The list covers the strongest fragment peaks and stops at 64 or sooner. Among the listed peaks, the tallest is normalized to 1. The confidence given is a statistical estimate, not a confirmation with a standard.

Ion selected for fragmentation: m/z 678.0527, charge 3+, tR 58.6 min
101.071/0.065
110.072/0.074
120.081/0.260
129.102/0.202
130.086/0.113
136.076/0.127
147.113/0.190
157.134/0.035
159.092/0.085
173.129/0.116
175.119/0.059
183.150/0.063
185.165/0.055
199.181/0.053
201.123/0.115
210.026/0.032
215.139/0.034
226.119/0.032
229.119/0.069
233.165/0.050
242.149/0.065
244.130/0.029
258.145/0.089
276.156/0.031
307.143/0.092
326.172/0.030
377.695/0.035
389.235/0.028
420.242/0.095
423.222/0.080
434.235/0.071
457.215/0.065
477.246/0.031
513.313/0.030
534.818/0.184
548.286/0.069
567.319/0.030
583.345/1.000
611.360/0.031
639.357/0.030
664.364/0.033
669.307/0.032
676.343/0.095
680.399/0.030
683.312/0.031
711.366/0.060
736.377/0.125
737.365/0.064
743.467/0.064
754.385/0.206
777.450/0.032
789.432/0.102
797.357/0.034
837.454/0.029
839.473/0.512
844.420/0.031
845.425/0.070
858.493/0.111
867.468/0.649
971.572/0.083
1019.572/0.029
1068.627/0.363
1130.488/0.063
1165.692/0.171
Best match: VEGRPGASLPPLDLQLLEK
Est. probability: 0.99
Modifications: none
Elemental formula: C91H154N24O28
Precursor error: -0.1 ppm
Backbone bonds with an ion: 10 of 18
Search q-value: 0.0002
Observed mass: 2031.136 Da
Peak annotations: 147.11 -> y1, 276.16 -> y2, 389.24 -> y3, 743.47 -> y6, 858.49 -> y7, 971.57 -> y8, 1068.63 -> y9, 534.82 -> y9++, 1165.69 -> y10, 583.35 -> y10++, 229.12 -> b2, 754.39 -> b8, 377.70 -> b8++, 867.47 -> b9, 434.24 -> b9++, 129.10 -> y1-H2O, 130.09 -> y1-NH3, 736.38 -> b8-H2O, 737.37 -> b8-NH3, 201.12 -> a2, 258.15 -> a3, 839.47 -> a9, 226.12 -> int(PGA), 242.15 -> int(LQ), 326.17 -> int(PLD), 423.22 -> int(PPLD), 664.36 -> int(PPLDLQ), 680.40 -> int(PLDLQL), 101.07 -> immonium Q

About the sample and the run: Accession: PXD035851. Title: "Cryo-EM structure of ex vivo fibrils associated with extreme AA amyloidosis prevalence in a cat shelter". The analysed material came from Felis catus. The sample: strain: domestic short hair; material: kidney; health: AA amyloidosis with renal failure; setting: animal shelter. The peptides come from proteins digested with trypsin. The measurements used Q Exactive as the mass spectrometer and HCD for fragmentation.